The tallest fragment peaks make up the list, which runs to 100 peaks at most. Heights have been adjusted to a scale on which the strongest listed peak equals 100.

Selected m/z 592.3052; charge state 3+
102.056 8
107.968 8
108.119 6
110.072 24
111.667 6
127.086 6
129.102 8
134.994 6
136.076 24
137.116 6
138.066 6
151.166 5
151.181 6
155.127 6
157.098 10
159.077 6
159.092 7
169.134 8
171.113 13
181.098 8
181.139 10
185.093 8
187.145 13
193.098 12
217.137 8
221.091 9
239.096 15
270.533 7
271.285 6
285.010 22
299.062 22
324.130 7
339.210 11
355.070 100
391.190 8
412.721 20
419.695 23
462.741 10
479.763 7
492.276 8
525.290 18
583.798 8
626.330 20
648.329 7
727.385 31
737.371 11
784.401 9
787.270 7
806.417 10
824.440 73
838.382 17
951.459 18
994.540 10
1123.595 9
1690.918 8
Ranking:
1) LTHYHEGLPTTWGTR[+6.0201] (confidence 0.99)
Modifications: a heavy SILAC label on R15 | Bonds covered: 9 of 14 | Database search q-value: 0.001 | Taxon: Homo sapiens | Observed mass: 1773.894 Da | Order not fixed by the main ion series: L1-H5, G13-T14
Fragment assignments: 102.06 is imm(E) | 110.07 is imm(H) | 136.08 is imm(Y) | 159.08 is int. GT | 159.09 is imm(W) | 171.11 is int. GL | 181.14 is y1 | 187.15 is a2 | 324.13 is int. HEG | 339.21 is y3 | 391.19 is b6++ | 412.72 is y7++ | 419.70 is b7++ | 525.29 is y4 | 626.33 is y5 | 727.39 is y6 | 806.42 is y7-H2O | 824.44 is y7 | 838.38 is b7 | 951.46 is b8 | 994.54 is y9 | 1123.60 is y10

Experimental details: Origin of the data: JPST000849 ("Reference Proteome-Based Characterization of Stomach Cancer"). The sample was taken from Homo sapiens. Sample conditions: strain: SNU-1; material: cells; health: stomach cancer; fraction: fraction 7. Proteins were proteolysed with trypsin. These are HCD spectra acquired on Q Exactive.